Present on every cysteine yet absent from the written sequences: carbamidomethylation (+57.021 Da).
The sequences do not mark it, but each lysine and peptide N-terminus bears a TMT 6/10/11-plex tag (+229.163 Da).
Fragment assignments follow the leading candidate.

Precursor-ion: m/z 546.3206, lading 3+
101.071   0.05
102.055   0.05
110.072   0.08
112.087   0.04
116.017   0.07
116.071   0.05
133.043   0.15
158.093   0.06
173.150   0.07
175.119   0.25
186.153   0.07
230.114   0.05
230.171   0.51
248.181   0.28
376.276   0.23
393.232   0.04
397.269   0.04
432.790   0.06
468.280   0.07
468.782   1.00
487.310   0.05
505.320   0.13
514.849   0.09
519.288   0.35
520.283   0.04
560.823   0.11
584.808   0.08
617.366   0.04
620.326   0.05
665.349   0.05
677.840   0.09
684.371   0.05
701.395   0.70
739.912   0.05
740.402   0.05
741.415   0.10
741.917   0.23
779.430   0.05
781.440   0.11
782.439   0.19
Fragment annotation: 175.119: y1, 701.395: y6, 468.782: b4++, 560.823: b6++, 617.366: b7++, 158.093: y1-NH3, 684.371: y6-NH3, 101.071: Imm-Q, 112.087: Imm-R-NH3, 230.171: tag ion
Proposed sequence: SKFDPSLTQR - probable
Molecular formula: C67[13C]8H123N17[15N]2O21; Mass error: +3.0 ppm; Intensity explained: 48%; Bonds covered: 4 of 9; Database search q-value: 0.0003; Precursor neutral mass: 1635.940 Da; Stretches of unproven order: S1-D4, P5-S6, T8-Q9

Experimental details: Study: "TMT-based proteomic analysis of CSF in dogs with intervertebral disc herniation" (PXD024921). Taxon: Canis lupus familiaris. Sample conditions: material: cerebrospinal fluid; multiplexed groups: intervertebral disc herniation and healthy control, with pooled internal standard. Peptides were generated by digestion with trypsin. What were the spectra measured on? Q Exactive Plus.